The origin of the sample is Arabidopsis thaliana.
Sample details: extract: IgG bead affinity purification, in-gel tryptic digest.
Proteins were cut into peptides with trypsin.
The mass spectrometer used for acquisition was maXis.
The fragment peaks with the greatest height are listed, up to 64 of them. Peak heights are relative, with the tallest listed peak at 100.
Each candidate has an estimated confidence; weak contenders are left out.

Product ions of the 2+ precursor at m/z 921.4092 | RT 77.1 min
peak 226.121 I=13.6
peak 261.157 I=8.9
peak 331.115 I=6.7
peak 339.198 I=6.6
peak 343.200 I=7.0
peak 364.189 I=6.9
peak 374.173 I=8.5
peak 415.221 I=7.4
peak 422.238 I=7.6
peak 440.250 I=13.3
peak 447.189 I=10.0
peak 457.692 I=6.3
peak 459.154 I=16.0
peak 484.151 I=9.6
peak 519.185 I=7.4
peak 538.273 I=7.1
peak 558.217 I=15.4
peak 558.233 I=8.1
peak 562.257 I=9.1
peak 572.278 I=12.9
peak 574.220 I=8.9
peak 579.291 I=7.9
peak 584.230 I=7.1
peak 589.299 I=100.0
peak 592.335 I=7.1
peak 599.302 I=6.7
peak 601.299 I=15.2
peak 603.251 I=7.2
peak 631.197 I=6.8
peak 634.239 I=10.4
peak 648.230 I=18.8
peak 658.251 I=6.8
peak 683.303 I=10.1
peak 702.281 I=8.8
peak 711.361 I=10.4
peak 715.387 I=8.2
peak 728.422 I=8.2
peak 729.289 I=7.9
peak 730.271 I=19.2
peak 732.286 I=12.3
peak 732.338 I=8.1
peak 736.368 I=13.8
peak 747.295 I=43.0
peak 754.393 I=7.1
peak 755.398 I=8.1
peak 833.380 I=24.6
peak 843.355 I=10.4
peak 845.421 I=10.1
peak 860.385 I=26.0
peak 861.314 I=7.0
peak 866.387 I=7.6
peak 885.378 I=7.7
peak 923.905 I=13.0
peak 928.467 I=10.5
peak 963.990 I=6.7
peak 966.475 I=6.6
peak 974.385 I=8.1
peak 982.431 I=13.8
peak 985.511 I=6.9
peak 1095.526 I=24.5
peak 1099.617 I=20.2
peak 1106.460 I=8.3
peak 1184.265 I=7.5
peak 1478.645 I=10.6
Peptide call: GNEM(+15.99)AEVLMDFPQLTM
Assignment confidence: high, 90%
Formula: C78H124N18O27S3; Calculated monoisotopic mass: 1840.8045 Da; Precursor error: -0.4 ppm; Matched intensity: 51%; Bond coverage: 7 of 15; Neutral mass: 1840.804 Da; Peptide ends: one end was not made by the enzyme
Ion assignments: 364.189 (y3) | 440.250 (internal PQLT) | 447.189 (internal M(+15.99)AEV) | 519.185 (b5) | 572.278 (y5-NH3) | 584.230 (b6-CH4SO) | 589.299 (y5) | 631.197 (b6-NH3) | 648.230 (b6) | 683.303 (b7-CH4SO) | 729.289 (b7-H2O) | 730.271 (b7-NH3) | 736.368 (y6) | 747.295 (b7) | 833.380 (y7-H2O) | 843.355 (b8-NH3) | 860.385 (b8) | 974.385 (b9-NH3) | 982.431 (y8) | 1095.526 (y9) | 1106.460 (b10) | 1478.645 (b13)